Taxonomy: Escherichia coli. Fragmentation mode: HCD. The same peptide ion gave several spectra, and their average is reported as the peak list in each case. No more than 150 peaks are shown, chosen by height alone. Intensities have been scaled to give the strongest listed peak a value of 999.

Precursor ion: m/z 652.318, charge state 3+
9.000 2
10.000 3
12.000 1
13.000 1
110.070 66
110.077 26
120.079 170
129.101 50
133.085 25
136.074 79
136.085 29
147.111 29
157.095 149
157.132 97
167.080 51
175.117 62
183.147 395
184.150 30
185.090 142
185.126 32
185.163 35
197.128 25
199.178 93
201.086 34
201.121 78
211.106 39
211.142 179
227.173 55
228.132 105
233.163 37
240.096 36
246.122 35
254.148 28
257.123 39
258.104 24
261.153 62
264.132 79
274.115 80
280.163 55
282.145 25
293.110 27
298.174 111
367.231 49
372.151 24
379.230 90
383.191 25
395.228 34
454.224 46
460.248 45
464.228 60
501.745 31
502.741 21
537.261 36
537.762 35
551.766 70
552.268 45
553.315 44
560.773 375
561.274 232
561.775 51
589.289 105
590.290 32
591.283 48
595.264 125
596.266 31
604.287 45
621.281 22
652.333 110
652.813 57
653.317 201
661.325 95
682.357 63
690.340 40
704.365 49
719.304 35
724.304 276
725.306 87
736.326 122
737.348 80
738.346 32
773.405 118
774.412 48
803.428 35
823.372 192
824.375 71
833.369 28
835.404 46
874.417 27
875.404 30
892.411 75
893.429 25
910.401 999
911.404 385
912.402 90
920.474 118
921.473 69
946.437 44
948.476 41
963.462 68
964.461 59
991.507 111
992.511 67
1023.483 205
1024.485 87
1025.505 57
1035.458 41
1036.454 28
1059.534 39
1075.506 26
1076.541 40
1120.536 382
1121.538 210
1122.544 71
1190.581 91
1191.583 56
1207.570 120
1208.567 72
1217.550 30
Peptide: LLYECNPMAFLAEQAGGK, probability 0.99
Modified residues: none
Theoretical neutral mass: 1953.9329 Da
Share of listed intensity explained: 15%
Protein: Fructose-1,6-bisphosphatase class 1 (fbp, P0A993)
Protein positions: 272-289
Order not shown by the fragments: Y3-N6, P7-M8, L11-A12, Q14-A15
Labelled peaks:
147.111 y1
261.153 y3
460.248 y5
589.289 y6
773.405 y8
920.474 y9
991.507 y10
227.173 b2
736.326 b6
1035.458 b9
129.101 y1-H2O
719.304 b6-NH3
199.178 a2
120.079 immonium F
136.074 immonium Y
590.290 y6 13C
774.412 y8 13C
921.473 y9 13C
992.511 y10 13C
1036.454 b9 13C